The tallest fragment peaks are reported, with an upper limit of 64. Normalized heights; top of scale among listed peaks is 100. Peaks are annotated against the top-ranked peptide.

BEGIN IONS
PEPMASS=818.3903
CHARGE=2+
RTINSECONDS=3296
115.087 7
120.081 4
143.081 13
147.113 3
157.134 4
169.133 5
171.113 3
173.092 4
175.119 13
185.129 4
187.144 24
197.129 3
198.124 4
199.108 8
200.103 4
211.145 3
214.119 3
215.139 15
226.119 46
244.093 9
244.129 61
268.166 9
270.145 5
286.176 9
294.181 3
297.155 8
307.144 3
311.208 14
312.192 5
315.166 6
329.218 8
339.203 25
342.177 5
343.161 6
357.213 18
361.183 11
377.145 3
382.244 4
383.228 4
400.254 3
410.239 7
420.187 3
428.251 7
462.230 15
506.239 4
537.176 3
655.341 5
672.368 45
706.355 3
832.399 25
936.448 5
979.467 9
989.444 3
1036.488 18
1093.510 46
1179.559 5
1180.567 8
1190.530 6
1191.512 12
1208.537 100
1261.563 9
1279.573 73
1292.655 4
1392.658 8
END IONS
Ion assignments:
175.119 y1 +R
361.183 y3 +GE
462.230 y4 +T
672.368 y6 +PI
832.399 y7 +C(+57.02)
979.467 y8 +F
1036.488 y9 +G
1093.510 y10 +G
1208.537 y11 +N(+0.98)
1279.573 y12 +A
1392.658 y13 +L
143.081 b2 +AA
244.129 b3 +T
357.213 b4 +L
428.251 b5 +A
655.341 y6-17
1190.530 y11-18
1191.512 y11-17
1261.563 y12-18
226.119 b3-18
339.203 b4-18
410.239 b5-18
115.087 a2
329.218 a4
400.254 a5
157.134 internal-LA-28
173.092 internal-AT
185.129 internal-LA
187.144 internal-TL-28
197.129 internal-TL-18
211.145 internal-PI
215.139 internal-TL
244.093 internal-AN(+0.98)G
268.166 internal-ATL-18
286.176 internal-ATL
294.181 internal-PIT-18
312.192 internal-PIT
377.145 internal-N(+0.98)GGF
120.081 immonium F
Peptide candidates:
* AATLAN(+0.98)GGFC(+57.02)PITGER (99%)
Modified residues: deamidation on N6 and carbamidomethylation on C10
Formula: C69H110N20O24S
Monoisotopic mass: 1634.7723 Da
Precursor mass error: -3.8 ppm
Bonds covered: 12 of 15
From protein: Glutaminase kidney isoform, mitochondrial (GLS, O94925)

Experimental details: In terms of species, the sample is from Homo sapiens. Sample details: clinical group: histologically normal; time: adult; material: frontal cortex; extract: basic reversed-phase peptide fractionation; method: basic reversed-phase fractionation, LTQ Orbitrap Elite; fraction: 06. Fragmented by HCD.